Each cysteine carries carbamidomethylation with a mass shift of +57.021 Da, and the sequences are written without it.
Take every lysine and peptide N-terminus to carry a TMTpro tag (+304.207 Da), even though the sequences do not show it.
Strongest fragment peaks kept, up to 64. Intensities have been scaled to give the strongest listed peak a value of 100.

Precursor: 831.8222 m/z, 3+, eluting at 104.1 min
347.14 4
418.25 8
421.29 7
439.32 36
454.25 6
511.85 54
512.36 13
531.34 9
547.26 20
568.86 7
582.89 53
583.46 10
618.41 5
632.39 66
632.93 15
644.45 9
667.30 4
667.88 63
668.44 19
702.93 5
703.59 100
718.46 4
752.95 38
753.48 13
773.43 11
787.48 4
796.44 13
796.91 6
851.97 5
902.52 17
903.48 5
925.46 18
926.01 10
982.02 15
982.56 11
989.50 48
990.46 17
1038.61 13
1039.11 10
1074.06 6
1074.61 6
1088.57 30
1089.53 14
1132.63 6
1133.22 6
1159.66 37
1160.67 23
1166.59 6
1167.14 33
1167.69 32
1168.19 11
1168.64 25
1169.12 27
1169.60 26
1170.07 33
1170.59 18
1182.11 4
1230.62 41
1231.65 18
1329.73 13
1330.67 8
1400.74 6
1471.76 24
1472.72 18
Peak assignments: 347.14 = y3+ +TAR, 418.25 = y4+ +A, 531.34 = y5+ +L, 644.45 = y6+ +L, 773.43 = y7+ +E, 902.52 = y8+ +E, 989.50 = y9+ +S, 1088.57 = y10+ +V, 1159.66 = y11+ +A, 1230.62 = y12+ +A, 1329.73 = y13+ +V, 1400.74 = y14+ +A, 1471.76 = y15+ +A, 454.25 = b3++ +KGI, 511.85 = b4++ +D, 547.26 = b5++ +A, 582.89 = b6++ +A, 632.39 = b7++ +V, 667.88 = b8++ +A, 703.59 = b9++ +A, 752.95 = b10++ +V, 796.44 = b11++ +S, 925.46 = b13++ +EE, 982.02 = b14++ +L, 1038.61 = b15++ +L, 1074.06 = b16++ +A, 787.48 = b11-H2O++, 851.97 = b12-H2O++, 903.48 = y8+ isotope, 990.46 = y9+ isotope, 1089.53 = y10+ isotope, 1160.67 = y11+ isotope, 1231.65 = y12+ isotope, 1330.67 = y13+ isotope, 1472.72 = y15+ isotope
Best candidate: KGIDAAVAAVSEELLATAR (99%)
Modified residues: only the fixed ones
Chemical formula: C97[13C]14H191N25[15N]4O34
Explained intensity: 67%
Protein match: Chaperonin GroEL (groEL, A0A291QDT9)
Taxon: Streptomyces formicae
Order not fixed by the main ion series: K1-I3, T17-R19

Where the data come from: The sample was sourced from Streptomyces formicae. Sample details: material: whole-cell biomass; medium: SFM agar; time: 5 days growth. For digestion, trypsin was used. Recorded with CID fragmentation (instrument: Orbitrap Eclipse). Expect fragment mass errors of up to 0.5 m/z.